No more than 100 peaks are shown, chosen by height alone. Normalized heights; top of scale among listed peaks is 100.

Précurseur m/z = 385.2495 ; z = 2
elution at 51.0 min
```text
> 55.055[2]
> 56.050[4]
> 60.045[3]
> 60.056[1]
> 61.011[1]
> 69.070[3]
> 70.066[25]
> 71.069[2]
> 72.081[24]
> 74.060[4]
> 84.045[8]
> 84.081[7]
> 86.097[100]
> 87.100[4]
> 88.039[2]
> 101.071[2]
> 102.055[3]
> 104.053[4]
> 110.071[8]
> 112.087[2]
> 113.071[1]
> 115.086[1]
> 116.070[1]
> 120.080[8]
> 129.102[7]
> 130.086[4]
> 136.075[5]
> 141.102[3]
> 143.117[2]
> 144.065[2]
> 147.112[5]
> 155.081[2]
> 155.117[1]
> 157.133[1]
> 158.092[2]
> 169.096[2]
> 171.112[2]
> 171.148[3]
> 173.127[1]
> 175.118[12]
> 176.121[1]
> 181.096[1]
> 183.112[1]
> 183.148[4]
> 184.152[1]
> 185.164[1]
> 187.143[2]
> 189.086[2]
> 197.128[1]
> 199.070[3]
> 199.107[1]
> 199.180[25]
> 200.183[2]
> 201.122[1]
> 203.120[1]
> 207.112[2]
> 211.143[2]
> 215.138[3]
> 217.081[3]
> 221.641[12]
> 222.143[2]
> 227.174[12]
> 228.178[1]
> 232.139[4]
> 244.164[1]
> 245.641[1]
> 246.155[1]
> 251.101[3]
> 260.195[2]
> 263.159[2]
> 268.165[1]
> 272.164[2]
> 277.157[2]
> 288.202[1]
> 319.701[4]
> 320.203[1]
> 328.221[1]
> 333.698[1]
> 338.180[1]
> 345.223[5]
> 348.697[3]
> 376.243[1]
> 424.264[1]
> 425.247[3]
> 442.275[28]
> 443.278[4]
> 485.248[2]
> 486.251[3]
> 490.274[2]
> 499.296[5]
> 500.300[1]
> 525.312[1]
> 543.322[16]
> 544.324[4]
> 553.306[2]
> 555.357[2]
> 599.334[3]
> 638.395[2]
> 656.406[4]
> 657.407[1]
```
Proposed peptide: ILTPLGR - near certain
Mods: none
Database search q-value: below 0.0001
Protein: Serine/threonine-protein phosphatase PGAM5, mitochondrial (PGAM5, A0A671TGM7)
Taxon: Sparus aurata
Precursor neutral mass: 768.484 Da
Order not fixed by the main ion series: none
Peaks accounted for: 86.097 = imm(L/I) | 442.275 = y4 | 70.066 = imm(P) | 199.180 = a2 | 543.322 = y5 | 227.174 = b2 | 175.118 = y1 | 221.641 = y4^2 | 345.223 = y3 | 87.100 = imm(L/I) iso1 | 656.406 = y6 | 544.324 = y5 iso1 | 183.148 = int. PL-28 | 74.060 = imm(T) | 319.701 = y6-18^2 | 443.278 = y4 iso1 | 232.139 = y2 | 215.138 = int. LT | 425.247 = y4-17 | 200.183 = a2 iso1 | 263.159 = y5-18^2 | 211.143 = int. PL | 158.092 = y1-17 | 112.087 = imm(R-17) | 71.069 = imm(P) iso1 | 143.117 = int. LG-28 | 638.395 = y6-18 | 222.143 = y4^2 iso1 | 171.112 = int. LG | 272.164 = y5^2 | 187.143 = int. LT-28 | 657.407 = y6 iso1 | 197.128 = int. LT-18 | 228.178 = b2 iso1 | 328.221 = b3 | 199.107 = int. TP | 181.096 = int. TP-18 | 424.264 = y4-18 | 176.121 = y1 iso1 | 268.165 = int. PLG | 525.312 = y5-18 | 320.203 = y6-18^2 iso1 | 184.152 = int. PL-28 iso1 | 376.243 = p-18^2

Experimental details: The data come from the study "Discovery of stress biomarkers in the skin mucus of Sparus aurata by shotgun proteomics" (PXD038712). This sample is of Sparus aurata origin. Recorded for this sample: material: skin mucus; treatment: hypoxia. The protein sample was treated with trypsin for digestion. The measurements were made on Q Exactive.